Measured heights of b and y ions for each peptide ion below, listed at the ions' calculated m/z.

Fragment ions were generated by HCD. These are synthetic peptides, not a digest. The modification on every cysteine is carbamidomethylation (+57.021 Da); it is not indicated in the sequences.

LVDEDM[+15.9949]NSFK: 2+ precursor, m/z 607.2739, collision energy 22
- 1001.388  999 [y8]
- 213.160  532 [b2]
- 550.732  104 [y9²⁺]
- 328.187  91 [b3]
- 501.198  91 [y8²⁺]
- 886.361  91 [y7]
- 757.319  78 [y6]
- 1100.456  65 [y9]
- 642.292  39 [y5]
- 147.113  26 [y1]
- 294.181  26 [y2]
- 381.213  26 [y3]
- 457.229  26 [b4]
- 495.256  13 [y4]
- 572.256  13 [b5]

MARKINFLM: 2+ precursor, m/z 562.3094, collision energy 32
- 714.408  999 [b6]
- 431.242  929 [b7²⁺]
- 487.784  813 [b8²⁺]
- 861.476  767 [b7]
- 150.058  581 [y1]
- 600.365  581 [b5]
- 263.142  488 [y2]
- 487.281  279 [b4]
- 496.789  279 [y8²⁺]
- 359.186  186 [b3]
- 974.560  163 [b8]
- 203.085  139 [b2]
- 357.708  139 [b6²⁺]

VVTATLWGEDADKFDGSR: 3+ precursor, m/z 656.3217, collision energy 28
- 884.910  999 [y16²⁺]
- 691.802  470 [y12²⁺]
- 798.868  350 [y14²⁺]
- 834.387  220 [y15²⁺]
- 199.144  210 [b2]
- 598.763  180 [y11²⁺]
- 1196.518  180 [y11]
- 748.344  170 [y13²⁺]
- 319.172  110 [y3]
- 1382.597  100 [y12]
- 934.445  80 [y17²⁺]
- 581.268  50 [y5]
- 895.427  50 [y8]
- 1010.454  50 [y9]
- 709.363  40 [y6]
- 300.192  30 [b3]
- 434.199  30 [y4]
- 824.390  30 [y7]
- 175.119  20 [y1]
- 448.217  20 [y8²⁺]
- 1139.496  20 [y10]
- 505.731  10 [y9²⁺]
- 1495.681  10 [y13]

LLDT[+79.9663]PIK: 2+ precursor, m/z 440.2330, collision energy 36
- 357.250  999 [y3]
- 147.113  689 [y1]
- 260.197  260 [y2]
- 766.375  230 [y6]
- 227.175  170 [b2]
- 653.291  170 [y5]

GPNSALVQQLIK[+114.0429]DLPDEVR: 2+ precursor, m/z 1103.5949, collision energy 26
- 615.310  999 [y5]
- 1085.559  629 [y8]
- 843.421  500 [y7]
- 728.394  470 [y6]
- 1567.844  430 [y12]
- 1591.880  420 [b14]
- 639.346  350 [b7]
- 1198.643  320 [y9]
- 1121.631  310 [b11]
- 1311.727  300 [y10]
- 1439.785  270 [y11]
- 1363.769  260 [b12]
- 1008.547  230 [b10]
- 1478.796  230 [b13]
- 1666.912  220 [y13]
- 540.278  180 [b6]
- 767.405  180 [b8]
- 895.463  160 [b9]
- 175.119  140 [y1]
- 403.230  120 [y3]
- 969.536  120 [y16²⁺]
- 274.187  100 [y2]
- 1075.084  100 [y18²⁺]
- 427.194  90 [b5]
- 1026.558  80 [y17²⁺]
- 1779.996  80 [y14]
- 890.502  70 [y14²⁺]
- 926.020  60 [y15²⁺]
- 518.257  30 [y4]
- 784.426  30 [y12²⁺]
- 269.124  20 [b3]
- 356.156  20 [b4]
- 833.960  20 [y13²⁺]
- 1688.933  20 [b15]
- 1803.960  20 [b16]
- 1933.003  20 [b17]

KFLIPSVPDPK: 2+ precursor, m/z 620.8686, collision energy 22
- 244.166  999 [y2]
- 997.572  549 [b9]
- 739.398  290 [y7]
- 502.339  240 [b4]
- 1112.635  90 [y10]
- 965.567  60 [y9]
- 276.171  40 [b2]
- 389.255  40 [b3]
- 456.245  40 [y4]
- 785.492  40 [b7]
- 852.483  40 [y8]

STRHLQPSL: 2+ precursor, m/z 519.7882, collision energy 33
- 723.390  999 [b6]
- 316.187  559 [y3]
- 362.198  370 [b6²⁺]
- 595.331  250 [b5]
- 219.134  150 [y2]
- 482.247  110 [b4]
- 345.188  70 [b3]
- 298.169  60 [b5²⁺]
- 410.725  50 [b7²⁺]
- 454.241  30 [b8²⁺]
- 132.102  20 [y1]
- 907.474  20 [b8]

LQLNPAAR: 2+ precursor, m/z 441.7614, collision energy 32
- 641.373  999 [y6]
- 414.246  440 [y4]
- 242.150  410 [b2]
- 528.289  350 [y5]
- 175.119  100 [y1]
- 769.432  90 [y7]
- 207.627  50 [y4²⁺]
- 355.234  30 [b3]
- 246.156  20 [y2]
- 317.193  20 [y3]
- 264.648  10 [y5²⁺]

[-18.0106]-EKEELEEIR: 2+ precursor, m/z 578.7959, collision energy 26
- 546.288  999 [y4]
- 917.457  809 [y7]
- 659.372  729 [y5]
- 240.134  689 [b2]
- 288.203  539 [y2]
- 788.415  529 [y6]
- 417.246  340 [y3]
- 369.177  290 [b3]
- 498.219  290 [b4]
- 175.119  260 [y1]
- 611.304  240 [b5]
- 869.389  190 [b7]
- 740.346  170 [b6]
- 982.473  110 [b8]

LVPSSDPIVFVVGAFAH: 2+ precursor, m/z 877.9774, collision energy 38
- 156.077  999 [y1]
- 227.114  430 [y2]
- 310.213  300 [b3]
- 502.241  270 [y5]
- 374.182  220 [y3]
- 601.309  180 [y6]
- 847.446  130 [y8]
- 1156.651  120 [y11]
- 213.160  110 [b2]
- 445.219  80 [y4]
- 700.378  80 [y7]
- 946.515  80 [y9]
- 696.356  70 [b7]
- 599.304  20 [b6]
- 1059.599  20 [y10]
- 397.245  10 [b4]
- 1271.678  10 [y12]
- 1358.710  10 [y13]

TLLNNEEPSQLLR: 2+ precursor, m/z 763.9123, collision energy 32
- 713.430  999 [y6]
- 1199.601  390 [y10]
- 215.139  380 [b2]
- 842.473  380 [y7]
- 1085.559  300 [y9]
- 971.516  230 [y8]
- 1312.686  180 [y11]
- 175.119  170 [y1]
- 288.203  60 [y2]
- 328.223  50 [b3]
- 401.287  50 [y3]
- 616.378  50 [y5]
- 357.219  30 [y6²⁺]
- 529.346  30 [y4]
- 442.266  20 [b4]
- 556.309  10 [b5]
- 685.352  10 [b6]

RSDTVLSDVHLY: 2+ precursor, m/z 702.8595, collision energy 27
- 555.781  999 [b10²⁺]
- 973.495  609 [b9]
- 874.427  589 [b8]
- 612.323  390 [b11²⁺]
- 182.081  170 [y1]
- 531.293  140 [y4]
- 432.224  130 [y3]
- 1110.554  80 [b10]
- 359.167  70 [b3]
- 295.165  60 [y2]
- 672.367  50 [b6]
- 559.283  40 [b5]
- 759.400  30 [b7]
- 437.717  20 [b8²⁺]
- 487.251  20 [b9²⁺]
- 1046.552  20 [y9]
- 336.687  10 [b6²⁺]

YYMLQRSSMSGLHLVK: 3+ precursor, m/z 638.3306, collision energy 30
- 793.929  999 [y14²⁺]
- 728.409  290 [y13²⁺]
- 875.461  290 [y15²⁺]
- 327.134  230 [b2]
- 671.867  220 [y12²⁺]
- 147.113  100 [y1]
- 246.181  40 [y2]
- 458.174  40 [b3]
- 471.729  40 [b7²⁺]
- 496.324  40 [y4]
- 359.265  30 [y3]
- 607.837  30 [y11²⁺]
- 666.430  30 [y6]
- 942.450  30 [b7]
- 777.863  10 [b13²⁺]
- 1029.482  10 [b8]
- 1058.566  10 [y10]